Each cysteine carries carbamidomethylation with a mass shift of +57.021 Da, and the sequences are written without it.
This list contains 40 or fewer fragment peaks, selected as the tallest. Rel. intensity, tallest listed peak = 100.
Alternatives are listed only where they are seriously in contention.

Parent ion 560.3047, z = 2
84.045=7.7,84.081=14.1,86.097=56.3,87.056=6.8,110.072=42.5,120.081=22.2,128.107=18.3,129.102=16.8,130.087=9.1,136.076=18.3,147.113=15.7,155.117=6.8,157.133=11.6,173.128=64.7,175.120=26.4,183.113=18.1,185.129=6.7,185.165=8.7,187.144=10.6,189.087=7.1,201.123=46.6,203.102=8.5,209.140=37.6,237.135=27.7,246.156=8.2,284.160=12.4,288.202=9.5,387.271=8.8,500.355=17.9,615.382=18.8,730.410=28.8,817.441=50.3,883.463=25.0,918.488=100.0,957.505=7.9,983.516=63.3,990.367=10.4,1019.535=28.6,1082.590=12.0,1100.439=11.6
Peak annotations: 175.120 y1; 288.202 y2; 387.271 y3; 500.355 y4; 615.382 y5; 730.410 y6; 817.441 y7; 918.488 y8; 1019.535 y9; 201.123 b2; 183.113 b2-H2O; 284.160 b3-H2O; 173.128 a2; 189.087 int TS; 203.102 int TT; 86.097 immonium L/I
Sequence: VTTSDDLVIR selected as M+1
Chance of being right: 90%
Theoretical neutral mass: 1117.5979 Da; Matched intensity: 55%; Backbone bonds with an ion: 9 of 9

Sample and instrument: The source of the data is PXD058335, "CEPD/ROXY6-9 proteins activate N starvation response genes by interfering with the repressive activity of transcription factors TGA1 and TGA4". The sample material stems from Arabidopsis thaliana. Sample conditions: strain: Col-0; material: root; treatment: biotin 150 µM, 1 h; extract: streptavidin pull-down of biotinylated proteins. Cleaved with trypsin. Instrument: Q Exactive HF. The peak lists were processed by MaxQuant, which moves fragments of known charge to their 1+ m/z.